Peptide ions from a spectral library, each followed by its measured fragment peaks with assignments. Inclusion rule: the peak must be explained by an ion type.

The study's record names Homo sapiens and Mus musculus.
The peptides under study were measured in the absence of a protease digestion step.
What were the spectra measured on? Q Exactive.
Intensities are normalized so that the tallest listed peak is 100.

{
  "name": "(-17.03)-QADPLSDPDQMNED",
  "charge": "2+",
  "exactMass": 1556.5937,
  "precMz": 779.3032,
  "ions": [[102.055,4,"E immonium"],[104.053,9,"M immonium"],[183.076,4,"b2"],[245.076,25,"y2-H2O"],[263.086,6,"y2"],[280.165,7,"internal-PLS-H2O"],[298.103,7,"b3"],[298.175,16,"internal-PLS"],[341.144,30,"internal-PDQ"],[367.159,10,"a4"],[375.131,5,"internal-DQM"],[377.129,7,"y3"],[395.154,100,"b4"],[413.201,22,"internal-DPLS"],[456.171,11,"internal-DPDQ"],[472.185,12,"internal-PDQM"],[480.245,33,"a5"],[491.142,4,"y4-NH3"],[508.169,4,"y4"],[508.237,35,"b5"],[577.265,5,"b6-H2O"],[586.227,9,"internal-PDQMN"],[595.271,10,"b6"],[625.284,4,"internal-PLSDPD"],[692.285,5,"b7-H2O"],[715.265,12,"internal-PDQMNE"],[830.298,9,"y7-H2O"],[831.283,14,"y7-NH3"],[848.306,29,"y7"],[946.306,4,"y8-NH3"],[963.334,5,"y8"]]
}
P(correct): 0.99

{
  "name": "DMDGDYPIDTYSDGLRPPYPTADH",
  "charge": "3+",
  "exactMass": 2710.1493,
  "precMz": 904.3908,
  "ions": [[104.053,2,"M immonium"],[110.071,7,"H immonium"],[136.075,15,"Y immonium"],[156.076,12,"y1"],[183.148,7,"internal-PI-CO"],[211.143,3,"internal-PI"],[219.079,20,"a2"],[229.118,2,"internal-ID"],[247.073,11,"b2"],[253.092,3,"y2-H2O"],[271.102,4,"y2"],[279.096,2,"internal-DY"],[288.081,7,"internal-DGD"],[326.170,5,"internal-PID"],[342.138,3,"y3"],[362.100,5,"b3"],[419.121,2,"b4"],[427.216,2,"internal-PIDT"],[451.144,2,"internal-DGDY"],[516.135,3,"b5-H2O"],[534.149,7,"b5"],[540.239,10,"y5"],[697.214,4,"b6"],[879.384,2,"y8-H2O"],[897.407,16,"y8"],[999.459,4,"y18-NH3++"],[1053.512,4,"y9"],[1089.497,9,"y19++"],[1166.531,2,"y21-H2O++"],[1175.547,4,"y21++"],[1223.609,10,"y11"],[1425.678,4,"y13"],[1588.742,2,"y14"],[1689.765,15,"y15"],[1804.799,16,"y16"],[1917.877,7,"y17"],[2014.940,100,"y18"],[2177.984,7,"y19"],[2465.061,7,"y22"]]
}
P(correct): 0.99